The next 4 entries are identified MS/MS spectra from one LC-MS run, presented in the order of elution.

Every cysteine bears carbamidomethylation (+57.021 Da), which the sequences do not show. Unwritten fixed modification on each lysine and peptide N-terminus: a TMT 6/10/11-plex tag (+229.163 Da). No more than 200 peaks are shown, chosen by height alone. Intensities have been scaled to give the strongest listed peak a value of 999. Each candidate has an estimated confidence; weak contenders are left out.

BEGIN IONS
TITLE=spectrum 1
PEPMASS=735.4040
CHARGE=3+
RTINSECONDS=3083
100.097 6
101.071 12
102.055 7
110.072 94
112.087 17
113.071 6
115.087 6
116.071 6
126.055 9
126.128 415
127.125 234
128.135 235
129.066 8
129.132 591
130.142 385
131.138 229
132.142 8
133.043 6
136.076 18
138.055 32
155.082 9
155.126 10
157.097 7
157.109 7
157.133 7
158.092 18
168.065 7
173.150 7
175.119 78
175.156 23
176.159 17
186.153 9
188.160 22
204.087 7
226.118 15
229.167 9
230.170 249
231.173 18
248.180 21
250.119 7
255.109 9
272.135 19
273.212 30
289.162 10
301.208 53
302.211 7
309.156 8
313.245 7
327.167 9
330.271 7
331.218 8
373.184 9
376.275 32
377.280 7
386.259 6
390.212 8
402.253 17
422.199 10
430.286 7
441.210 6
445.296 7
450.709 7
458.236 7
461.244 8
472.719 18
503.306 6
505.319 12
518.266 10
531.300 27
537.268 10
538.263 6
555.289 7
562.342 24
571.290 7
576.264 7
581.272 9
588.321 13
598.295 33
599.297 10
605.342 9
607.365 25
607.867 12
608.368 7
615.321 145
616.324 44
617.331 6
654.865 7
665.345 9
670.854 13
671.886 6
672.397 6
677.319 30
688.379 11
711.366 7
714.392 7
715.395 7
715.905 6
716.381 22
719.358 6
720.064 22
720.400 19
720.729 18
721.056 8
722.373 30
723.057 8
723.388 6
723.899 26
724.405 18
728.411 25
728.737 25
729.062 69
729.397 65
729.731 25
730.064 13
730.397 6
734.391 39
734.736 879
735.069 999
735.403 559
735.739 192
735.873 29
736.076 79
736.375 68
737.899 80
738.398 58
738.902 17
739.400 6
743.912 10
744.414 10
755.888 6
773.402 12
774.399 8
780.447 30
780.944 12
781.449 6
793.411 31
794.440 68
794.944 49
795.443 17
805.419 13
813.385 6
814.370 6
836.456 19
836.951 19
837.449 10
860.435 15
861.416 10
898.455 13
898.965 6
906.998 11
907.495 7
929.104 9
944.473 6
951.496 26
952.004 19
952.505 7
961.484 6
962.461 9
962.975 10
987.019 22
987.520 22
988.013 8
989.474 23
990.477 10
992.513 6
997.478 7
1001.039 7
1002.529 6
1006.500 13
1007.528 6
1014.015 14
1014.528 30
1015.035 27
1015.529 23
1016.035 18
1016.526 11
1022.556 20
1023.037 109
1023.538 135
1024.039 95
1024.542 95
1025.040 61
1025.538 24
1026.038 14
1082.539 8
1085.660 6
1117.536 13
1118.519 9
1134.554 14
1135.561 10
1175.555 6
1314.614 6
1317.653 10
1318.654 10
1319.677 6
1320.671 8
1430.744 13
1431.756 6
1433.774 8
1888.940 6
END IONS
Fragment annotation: 175.119 (y1 +R) | 289.162 (y2 +N) | 390.212 (y3 +T) | 461.244 (y4 +A) | 518.266 (y5 +G) | 615.321 (y6 +P) | 728.411 (y7 +I) | 1085.660 (y8 +K) | 607.365 (y9^2+ +Q) | 671.886 (y10^2+ +E) | 715.395 (y11^2+ +S) | 743.912 (y12^2+ +G) | 836.456 (y14^2+ +GQ) | 951.496 (y16^2+ +TE) | 301.208 (b1 +A) | 402.253 (b2 +T) | 531.300 (b3 +E) | 588.321 (b4 +G) | 716.381 (b5 +Q) | 773.402 (b6 +G) | 860.435 (b7 +S) | 989.474 (b8 +E) | 1117.536 (b9 +Q) | 737.899 (b10^2+ +K) | 794.440 (b11^2+ +I) | 906.998 (b14^2+ +PGA) | 1014.528 (b16^2+ +TN) | 157.109 (y1-H2O) | 158.092 (y1-NH3) | 272.135 (y2-NH3) | 373.184 (y3-NH3) | 598.295 (y6-NH3) | 273.212 (a1) | 503.306 (a3) | 688.379 (a5) | 961.484 (a8) | 728.737 (p-H2O^3+) | 729.062 (p-NH3^3+) | 734.736 (p^3+) | 129.066 (internal GA) | 155.082 (internal PG) | 226.118 (internal PGA) | 327.167 (internal PGAT) | 441.210 (internal PGATN) | 101.071 (Q immonium) | 102.055 (E immonium) | 112.087 (R-NH3 immonium) | 230.170 (tag ion) | 126.128 (reporter ion) | 127.125 (reporter ion) | 128.135 (reporter ion) | 129.132 (reporter ion) | 130.142 (reporter ion) | 131.138 (reporter ion) | 132.142 (reporter ion isotope) | 231.173 (tag ion isotope) | 302.211 (b1 isotope) | 599.297 (y6-NH3 isotope) | 607.867 (y9^2+ isotope) | 608.368 (y9^2+ 2nd isotope) | 616.324 (y6 isotope) | 617.331 (y6 2nd isotope) | 729.397 (p-NH3^3+ isotope) | 729.731 (p-NH3^3+ 2nd isotope) | 730.064 (p-NH3^3+ 3rd isotope) | 735.069 (p^3+ isotope) | 735.403 (p^3+ 2nd isotope) | 735.739 (p^3+ 3rd isotope) | 738.398 (b10^2+ isotope) | 738.902 (b10^2+ 2nd isotope) | 739.400 (b10^2+ 3rd isotope) | 744.414 (y12^2+ isotope) | 774.399 (b6 isotope) | 794.944 (b11^2+ isotope) | 795.443 (b11^2+ 2nd isotope) | 836.951 (y14^2+ isotope) | 837.449 (y14^2+ 2nd isotope) | 907.495 (b14^2+ isotope) | 952.004 (y16^2+ isotope) | 952.505 (y16^2+ 2nd isotope) | 990.477 (b8 isotope) | 1015.035 (b16^2+ isotope) | 1015.529 (b16^2+ 2nd isotope) | 1016.035 (b16^2+ 3rd isotope)
Putative IDs:
* ATEGQGSEQKIPGATNR isolated at M+2, very high
Share of listed intensity explained: 77%

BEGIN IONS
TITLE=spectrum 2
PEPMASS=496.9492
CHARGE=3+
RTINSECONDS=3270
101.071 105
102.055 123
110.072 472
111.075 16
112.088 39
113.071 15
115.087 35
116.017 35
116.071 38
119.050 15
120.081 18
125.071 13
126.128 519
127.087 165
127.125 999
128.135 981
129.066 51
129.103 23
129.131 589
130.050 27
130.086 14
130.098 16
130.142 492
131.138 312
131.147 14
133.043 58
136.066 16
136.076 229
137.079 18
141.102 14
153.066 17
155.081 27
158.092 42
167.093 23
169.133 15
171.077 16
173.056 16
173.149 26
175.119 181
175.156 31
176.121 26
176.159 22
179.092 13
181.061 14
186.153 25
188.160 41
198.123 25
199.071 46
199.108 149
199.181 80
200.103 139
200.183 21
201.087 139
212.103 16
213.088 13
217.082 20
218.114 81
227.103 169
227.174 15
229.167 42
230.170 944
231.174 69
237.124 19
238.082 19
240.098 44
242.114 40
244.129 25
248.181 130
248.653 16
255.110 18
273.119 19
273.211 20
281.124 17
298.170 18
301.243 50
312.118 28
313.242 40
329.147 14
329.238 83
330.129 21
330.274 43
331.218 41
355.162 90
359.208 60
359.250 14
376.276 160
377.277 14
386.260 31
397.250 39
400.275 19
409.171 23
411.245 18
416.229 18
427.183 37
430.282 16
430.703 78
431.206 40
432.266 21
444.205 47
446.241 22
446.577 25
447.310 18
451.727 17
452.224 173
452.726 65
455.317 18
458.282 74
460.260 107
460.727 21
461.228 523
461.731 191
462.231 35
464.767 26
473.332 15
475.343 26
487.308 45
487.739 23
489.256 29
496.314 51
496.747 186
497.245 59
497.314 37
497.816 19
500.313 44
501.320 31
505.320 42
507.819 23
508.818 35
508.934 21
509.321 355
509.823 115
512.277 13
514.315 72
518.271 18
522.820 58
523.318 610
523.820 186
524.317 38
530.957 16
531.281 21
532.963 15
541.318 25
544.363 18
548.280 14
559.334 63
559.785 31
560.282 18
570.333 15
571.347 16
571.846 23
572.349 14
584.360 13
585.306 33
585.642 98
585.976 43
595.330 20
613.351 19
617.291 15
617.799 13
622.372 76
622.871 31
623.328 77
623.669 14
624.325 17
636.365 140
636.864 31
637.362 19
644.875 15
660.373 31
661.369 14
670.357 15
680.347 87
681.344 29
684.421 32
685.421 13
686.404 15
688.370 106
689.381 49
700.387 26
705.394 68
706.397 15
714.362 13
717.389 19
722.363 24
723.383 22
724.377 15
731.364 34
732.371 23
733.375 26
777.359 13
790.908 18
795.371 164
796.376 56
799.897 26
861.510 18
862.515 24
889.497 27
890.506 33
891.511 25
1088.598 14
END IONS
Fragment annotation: 218.114 (y2 +QA) | 444.205 (y4 +PE) | 329.238 (b1 +V) | 458.282 (b2 +E) | 559.334 (b3 +T) | 688.370 (b4 +E) | 523.318 (b5^2+ +K) | 571.846 (b6^2+ +P) | 636.365 (b7^2+ +E) | 700.387 (b8^2+ +Q) | 200.103 (y2-H2O) | 201.087 (y2-NH3) | 329.147 (y3-H2O) | 330.129 (y3-NH3) | 427.183 (y4-NH3) | 541.318 (b3-H2O) | 670.357 (b4-H2O) | 514.315 (b5-H2O^2+) | 301.243 (a1) | 430.282 (a2) | 660.373 (a4) | 101.071 (Q immonium) | 102.055 (E immonium) | 230.170 (tag ion) | 126.128 (reporter ion) | 127.125 (reporter ion) | 128.135 (reporter ion) | 129.131 (reporter ion) | 130.142 (reporter ion) | 131.138 (reporter ion) | 131.147 (reporter ion) | 231.174 (tag ion isotope) | 523.820 (b5^2+ isotope) | 524.317 (b5^2+ 2nd isotope) | 572.349 (b6^2+ isotope) | 636.864 (b7^2+ isotope) | 637.362 (b7^2+ 2nd isotope)
Putative IDs:
* VETEKPEQA, very high
Mass error: +1.4 ppm
Share of listed intensity explained: 49%

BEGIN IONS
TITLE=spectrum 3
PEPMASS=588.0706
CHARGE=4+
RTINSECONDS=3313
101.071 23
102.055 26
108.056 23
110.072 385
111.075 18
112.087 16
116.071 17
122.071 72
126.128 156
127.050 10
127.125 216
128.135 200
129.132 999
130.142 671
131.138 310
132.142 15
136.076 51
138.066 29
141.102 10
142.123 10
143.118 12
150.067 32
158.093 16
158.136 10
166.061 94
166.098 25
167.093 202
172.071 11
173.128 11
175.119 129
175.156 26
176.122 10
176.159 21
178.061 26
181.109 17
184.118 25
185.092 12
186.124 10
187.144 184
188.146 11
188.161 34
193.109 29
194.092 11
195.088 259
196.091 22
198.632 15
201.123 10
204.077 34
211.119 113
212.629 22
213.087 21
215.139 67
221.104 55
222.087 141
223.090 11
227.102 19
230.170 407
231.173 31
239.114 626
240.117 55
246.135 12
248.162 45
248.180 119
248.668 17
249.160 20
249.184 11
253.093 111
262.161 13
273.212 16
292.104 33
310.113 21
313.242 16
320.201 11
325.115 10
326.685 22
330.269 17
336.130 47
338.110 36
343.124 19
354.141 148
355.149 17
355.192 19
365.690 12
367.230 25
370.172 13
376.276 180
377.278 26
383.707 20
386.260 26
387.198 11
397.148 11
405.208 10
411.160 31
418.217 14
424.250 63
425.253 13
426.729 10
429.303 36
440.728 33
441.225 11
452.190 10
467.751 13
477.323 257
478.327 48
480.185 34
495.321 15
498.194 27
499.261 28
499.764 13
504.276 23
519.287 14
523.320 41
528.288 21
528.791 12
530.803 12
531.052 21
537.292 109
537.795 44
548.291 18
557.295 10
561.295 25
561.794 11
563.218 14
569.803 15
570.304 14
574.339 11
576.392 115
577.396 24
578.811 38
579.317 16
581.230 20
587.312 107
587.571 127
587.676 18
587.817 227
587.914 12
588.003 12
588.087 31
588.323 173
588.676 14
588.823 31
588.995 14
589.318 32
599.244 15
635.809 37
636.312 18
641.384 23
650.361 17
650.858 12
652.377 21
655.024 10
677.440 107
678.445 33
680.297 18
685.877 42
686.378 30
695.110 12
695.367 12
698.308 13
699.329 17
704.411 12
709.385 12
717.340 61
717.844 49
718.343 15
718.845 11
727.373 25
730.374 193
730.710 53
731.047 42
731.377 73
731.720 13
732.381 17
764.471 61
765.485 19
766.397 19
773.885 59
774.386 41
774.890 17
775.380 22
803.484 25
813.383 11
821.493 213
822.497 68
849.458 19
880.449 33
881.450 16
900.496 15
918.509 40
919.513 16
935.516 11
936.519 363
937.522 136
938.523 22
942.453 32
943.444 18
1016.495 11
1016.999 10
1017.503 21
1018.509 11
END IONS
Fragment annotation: 175.119 (y1 +R) | 405.208 (y3 +TE) | 504.276 (y4 +V) | 730.374 (y6 +PE) | 365.690 (y6^2+) | 942.453 (y8 +PD) | 650.361 (y9^2+ +K) | 685.877 (y10^2+ +A) | 849.458 (y14^2+) | 367.230 (b1 +H) | 184.118 (b1^2+) | 424.250 (b2 +G) | 212.629 (b2^2+) | 523.320 (b3 +V) | 262.161 (b3^2+) | 326.685 (b4^2+ +E) | 709.385 (b5 +G) | 355.192 (b5^2+) | 383.707 (b6^2+ +G) | 880.449 (b7 +N) | 440.728 (b7^2+) | 704.411 (b10^2+ +VAK) | 158.093 (y1-NH3) | 387.198 (y3-H2O) | 495.321 (a3) | 102.055 (E immonium) | 110.072 (H immonium) | 112.087 (R-NH3 immonium) | 230.170 (tag ion) | 126.128 (reporter ion) | 127.125 (reporter ion) | 128.135 (reporter ion) | 129.132 (reporter ion) | 130.142 (reporter ion) | 131.138 (reporter ion) | 111.075 (H immonium isotope) | 132.142 (reporter ion isotope) | 176.122 (y1 isotope) | 231.173 (tag ion isotope) | 425.253 (b2 isotope) | 441.225 (b7^2+ isotope) | 650.858 (y9^2+ isotope) | 686.378 (y10^2+ isotope) | 731.377 (y6 isotope) | 732.381 (y6 2nd isotope) | 881.450 (b7 isotope)
Putative IDs:
* HGVEGGNVAKPDPEVTER, very high
Mass error: +1.8 ppm
Share of listed intensity explained: 39%

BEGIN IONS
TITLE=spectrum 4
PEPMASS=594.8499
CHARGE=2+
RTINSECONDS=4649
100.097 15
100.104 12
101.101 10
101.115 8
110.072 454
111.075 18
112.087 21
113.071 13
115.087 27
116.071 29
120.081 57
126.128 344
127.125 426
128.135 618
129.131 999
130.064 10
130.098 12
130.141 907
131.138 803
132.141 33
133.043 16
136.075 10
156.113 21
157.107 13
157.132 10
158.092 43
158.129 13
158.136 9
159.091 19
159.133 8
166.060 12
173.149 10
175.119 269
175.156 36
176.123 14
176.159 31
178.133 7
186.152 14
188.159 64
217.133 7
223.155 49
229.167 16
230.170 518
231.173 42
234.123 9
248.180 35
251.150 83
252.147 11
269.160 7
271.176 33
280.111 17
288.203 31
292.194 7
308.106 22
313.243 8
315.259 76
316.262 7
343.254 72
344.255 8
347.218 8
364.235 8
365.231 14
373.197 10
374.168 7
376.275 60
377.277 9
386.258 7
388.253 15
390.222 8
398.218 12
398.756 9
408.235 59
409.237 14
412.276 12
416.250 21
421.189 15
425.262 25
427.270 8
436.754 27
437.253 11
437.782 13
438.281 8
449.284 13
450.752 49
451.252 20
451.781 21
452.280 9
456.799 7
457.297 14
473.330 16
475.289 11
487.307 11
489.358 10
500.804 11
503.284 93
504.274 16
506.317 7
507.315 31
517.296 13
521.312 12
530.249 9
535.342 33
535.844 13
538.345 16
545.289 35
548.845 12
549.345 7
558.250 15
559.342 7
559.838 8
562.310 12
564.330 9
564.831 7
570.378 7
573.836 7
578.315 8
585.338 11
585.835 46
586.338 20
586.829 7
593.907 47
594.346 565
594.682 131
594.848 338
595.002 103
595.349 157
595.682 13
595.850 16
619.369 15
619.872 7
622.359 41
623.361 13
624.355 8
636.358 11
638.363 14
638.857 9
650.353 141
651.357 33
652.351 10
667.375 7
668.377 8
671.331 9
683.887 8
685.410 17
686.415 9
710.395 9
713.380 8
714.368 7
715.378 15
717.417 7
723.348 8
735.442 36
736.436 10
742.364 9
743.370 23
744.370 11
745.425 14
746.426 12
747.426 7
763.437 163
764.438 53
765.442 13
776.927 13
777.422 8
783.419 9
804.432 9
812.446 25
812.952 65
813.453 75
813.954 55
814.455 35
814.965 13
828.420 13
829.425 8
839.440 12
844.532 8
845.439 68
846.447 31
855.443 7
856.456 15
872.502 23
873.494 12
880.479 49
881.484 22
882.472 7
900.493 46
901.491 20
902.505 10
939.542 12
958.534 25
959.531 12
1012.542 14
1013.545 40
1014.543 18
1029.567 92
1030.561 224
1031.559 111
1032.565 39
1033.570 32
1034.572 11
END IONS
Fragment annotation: 175.119 (y1 +R) | 288.203 (y2 +L) | 425.262 (y3 +H) | 538.345 (y4 +L) | 685.410 (y5 +F) | 845.439 (y6 +C) | 343.254 (b1 +I) | 503.284 (b2 +C) | 650.353 (b3 +F) | 763.437 (b4 +L) | 900.493 (b5 +H) | 450.752 (b5^2+) | 157.107 (y1-H2O) | 158.092 (y1-NH3) | 271.176 (y2-NH3) | 408.235 (y3-NH3) | 828.420 (y6-NH3) | 745.425 (b4-H2O) | 315.259 (a1) | 475.289 (a2) | 622.359 (a3) | 735.442 (a4) | 872.502 (a5) | 585.835 (p-NH3^2+) | 594.346 (p^2+) | 223.155 (internal LH-CO) | 251.150 (internal LH) | 280.111 (internal CF-CO) | 308.106 (internal CF) | 364.235 (internal LHL) | 398.218 (internal FLH) | 421.189 (internal CFL) | 558.250 (internal CFLH) | 110.072 (H immonium) | 112.087 (R-NH3 immonium) | 120.081 (F immonium) | 133.043 (C(cam) immonium) | 230.170 (tag ion) | 126.128 (reporter ion) | 127.125 (reporter ion) | 128.135 (reporter ion) | 129.131 (reporter ion) | 130.141 (reporter ion) | 131.138 (reporter ion) | 111.075 (H immonium isotope) | 132.141 (reporter ion isotope) | 176.123 (y1 isotope) | 231.173 (tag ion isotope) | 316.262 (a1 isotope) | 344.255 (b1 isotope) | 409.237 (y3-NH3 isotope) | 451.252 (b5^2+ isotope) | 586.338 (p-NH3^2+ isotope) | 594.848 (p^2+ isotope) | 595.349 (p^2+ 2nd isotope) | 595.850 (p^2+ 3rd isotope) | 623.361 (a3 isotope) | 651.357 (b3 isotope) | 686.415 (y5 isotope) | 746.426 (b4-H2O isotope) | 747.426 (b4-H2O 2nd isotope) | 764.438 (b4 isotope) | 765.442 (b4 2nd isotope) | 829.425 (y6-NH3 isotope) | 846.447 (y6 isotope) | 901.491 (b5 isotope)
Putative IDs:
* ICFLHLR isolated at M+1, very high
Share of listed intensity explained: 75%

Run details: Origin (species): Bos taurus. Naturally occurring bovine mastitis was studied by quantifying milk and serum proteome changes in healthy cows, cows with subclinical mastitis and cows with clinical mastitis. Samples from individual cows were TMT sixplex labelled together with a pooled internal standard and analysed by shotgun LC-MS/MS; these runs are the serum sets. BCA protein assay; 35 µg protein reduced (DTT), alkylated (IAA), acetone-precipitated, trypsin-digested; TMT sixplex labelling with pooled internal standard; DDA LC-MS/MS on Q Exactive. The sample: material: serum. Digestion of the proteins employed trypsin. Acquisition was done on Q Exactive.